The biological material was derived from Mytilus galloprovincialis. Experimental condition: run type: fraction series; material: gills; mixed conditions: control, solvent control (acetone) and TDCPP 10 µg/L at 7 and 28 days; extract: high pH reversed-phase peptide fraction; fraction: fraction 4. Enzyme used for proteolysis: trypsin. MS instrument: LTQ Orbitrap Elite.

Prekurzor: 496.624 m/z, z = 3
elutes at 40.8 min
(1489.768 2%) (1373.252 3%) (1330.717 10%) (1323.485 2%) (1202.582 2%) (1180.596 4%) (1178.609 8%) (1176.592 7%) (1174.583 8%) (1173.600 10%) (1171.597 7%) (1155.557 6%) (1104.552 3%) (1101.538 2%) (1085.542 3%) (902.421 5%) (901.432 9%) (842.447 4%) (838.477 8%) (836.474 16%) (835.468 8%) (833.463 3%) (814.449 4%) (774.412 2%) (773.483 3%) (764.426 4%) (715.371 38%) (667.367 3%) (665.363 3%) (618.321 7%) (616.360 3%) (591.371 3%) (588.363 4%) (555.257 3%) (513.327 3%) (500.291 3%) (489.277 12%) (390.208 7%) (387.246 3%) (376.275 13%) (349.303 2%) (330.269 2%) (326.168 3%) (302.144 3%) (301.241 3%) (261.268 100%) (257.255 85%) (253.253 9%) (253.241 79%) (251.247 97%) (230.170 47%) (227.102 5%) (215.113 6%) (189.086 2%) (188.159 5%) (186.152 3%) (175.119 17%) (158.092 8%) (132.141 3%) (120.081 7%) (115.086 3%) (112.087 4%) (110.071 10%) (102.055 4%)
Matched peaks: 175.119 = y1, 390.208 = y4, 489.277 = y5, 618.321 = y6, 715.371 = y7, 901.432 = y9, 773.483 = b3, 387.246 = b3^2+, 500.291 = b5^2+, 158.092 = y1-NH3, 215.113 = y2-NH3, 302.144 = y3-NH3, 102.055 = Imm-E, 112.087 = Imm-R-NH3, 230.170 = whole tag
Leading candidate: (+229.16)-K(+229.16)GEPEVASGR
Estimated confidence: 99%
Competing matches: none in contention
Mods: a TMT 6/10/11-plex tag on the N-terminus and a TMT 6/10/11-plex tag on K1
Formula: C58[13C]8H112N16[15N]2O20
Calculated mass: 1486.8509 Da
Backbone bonds with an ion: 6 of 9
Precursor neutral mass: 1486.850 Da